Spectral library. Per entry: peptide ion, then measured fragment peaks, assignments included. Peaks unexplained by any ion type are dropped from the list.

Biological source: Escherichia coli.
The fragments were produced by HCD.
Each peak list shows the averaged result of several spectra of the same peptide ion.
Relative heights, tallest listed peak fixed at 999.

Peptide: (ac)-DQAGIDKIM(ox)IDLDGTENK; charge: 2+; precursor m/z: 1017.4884
1008.482; 999 parent-H2O++ | 985.490; 714 parent-CH4SO++ | 548.267; 462 y5 |
261.156; 266 y2 | 414.160; 261 b4 | 129.102; 213 y1-H2O |
776.377; 212 y7 | 883.456; 193 b8 | 891.404; 175 y8 |
1151.521; 157 y10 | 286.104; 150 b2 | 938.966; 136 y17++ |
930.462; 134 y17-NH3++ | 1087.527; 132 y10-CH4SO | 1264.614; 128 y11 |
663.297; 124 y6 | 147.113; 119 y1 | 1004.485; 115 y9 |
268.094; 109 b2-H2O | 357.137; 106 b3 | 839.422; 97 y15++ |
1486.698; 89 b13 | 244.130; 86 y2-NH3
Certainty: 0.99